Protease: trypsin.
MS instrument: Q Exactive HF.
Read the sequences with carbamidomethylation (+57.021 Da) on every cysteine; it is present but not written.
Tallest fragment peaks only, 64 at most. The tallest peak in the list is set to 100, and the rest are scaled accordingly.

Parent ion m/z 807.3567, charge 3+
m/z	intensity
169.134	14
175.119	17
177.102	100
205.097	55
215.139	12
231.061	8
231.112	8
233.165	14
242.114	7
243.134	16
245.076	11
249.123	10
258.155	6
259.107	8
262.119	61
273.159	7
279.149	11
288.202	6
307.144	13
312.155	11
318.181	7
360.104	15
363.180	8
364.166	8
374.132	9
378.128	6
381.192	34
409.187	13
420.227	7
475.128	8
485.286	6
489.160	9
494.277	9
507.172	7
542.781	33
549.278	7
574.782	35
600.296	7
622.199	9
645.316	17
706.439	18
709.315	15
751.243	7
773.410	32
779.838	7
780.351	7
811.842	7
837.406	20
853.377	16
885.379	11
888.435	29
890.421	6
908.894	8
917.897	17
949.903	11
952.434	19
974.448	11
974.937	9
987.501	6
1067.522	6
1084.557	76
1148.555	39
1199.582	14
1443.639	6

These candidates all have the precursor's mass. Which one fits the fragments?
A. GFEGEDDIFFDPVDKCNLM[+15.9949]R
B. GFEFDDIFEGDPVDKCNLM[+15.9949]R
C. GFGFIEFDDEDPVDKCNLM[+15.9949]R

Answer: C, GFGFIEFDDEDPVDKCNLM[+15.9949]R. Compare the matched b and y ions: 8 for A, 8 for B and 13 for C.

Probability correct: 0.99
Peak identities: 177.102 -> a2 | 1084.557 -> y9-64 | 262.119 -> b3 | 205.097 -> b2 | 1148.555 -> y9 | 574.782 -> y9(2+) | 381.192 -> a4 | 542.781 -> y9-64(2+) | 773.410 -> y6-64 | 888.435 -> y7-64 | 837.406 -> y6 | 952.434 -> y7 | 917.897 -> y15-64(2+) | 645.316 -> y5-64 | 175.119 -> y1 | 853.377 -> y14-64(2+) | 360.104 -> int. DDE | 709.315 -> y5 | 1199.582 -> y10-64 | 409.187 -> b4 | 885.379 -> y14(2+) | 949.903 -> y15(2+) | 312.155 -> int. DPV | 475.128 -> int. DDED | 549.278 -> y4 | 811.842 -> y13(2+) | 318.181 -> int. GFI | 779.838 -> y13-64(2+) | 507.172 -> int. EFDD | 378.128 -> int. FDD | 258.155 -> y2-64 | 987.501 -> y8-64 | 485.286 -> y4-64